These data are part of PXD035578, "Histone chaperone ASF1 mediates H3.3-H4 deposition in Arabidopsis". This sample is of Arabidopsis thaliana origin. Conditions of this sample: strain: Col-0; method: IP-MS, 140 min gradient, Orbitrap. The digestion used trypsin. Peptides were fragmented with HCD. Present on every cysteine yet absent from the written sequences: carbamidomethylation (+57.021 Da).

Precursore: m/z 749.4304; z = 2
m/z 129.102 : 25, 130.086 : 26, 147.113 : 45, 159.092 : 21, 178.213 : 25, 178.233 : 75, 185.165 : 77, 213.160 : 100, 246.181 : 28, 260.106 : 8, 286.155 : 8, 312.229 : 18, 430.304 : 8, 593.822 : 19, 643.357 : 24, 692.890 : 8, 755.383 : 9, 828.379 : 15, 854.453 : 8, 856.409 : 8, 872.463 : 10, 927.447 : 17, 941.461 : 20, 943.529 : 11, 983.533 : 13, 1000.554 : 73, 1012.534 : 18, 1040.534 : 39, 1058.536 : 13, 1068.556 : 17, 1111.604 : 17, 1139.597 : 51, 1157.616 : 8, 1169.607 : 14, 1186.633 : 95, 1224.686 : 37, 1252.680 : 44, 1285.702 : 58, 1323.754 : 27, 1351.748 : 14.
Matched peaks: 147.11 y1, 246.18 y2, 430.30 y4, 943.53 y9, 1000.55 y10, 1186.63 y11, 593.82 y11 2+, 1285.70 y12, 643.36 y12 2+, 692.89 y13 2+, 213.16 b2, 312.23 b3, 1068.56 b10, 1139.60 b11, 1252.68 b12, 1351.75 b13, 129.10 y1-H2O, 130.09 y1-NH3, 983.53 y10-NH3, 1169.61 y11-NH3, 185.17 a2, 1111.60 a11, 1224.69 a12, 1323.75 a13, 286.16 int(VW), 159.09 immonium W
Interpretation: LVVWGGNRGEALVK [confident, 99%]
Modifications: none
Formula: C68H112N20O18
Calculated mass: 1496.8463 Da
Precursor error: -0.1 ppm
Explained intensity: 76%
Cleavages seen: 9 of 13
Observed mass: 1496.846 Da
Residues whose order the peaks leave open: G6-E10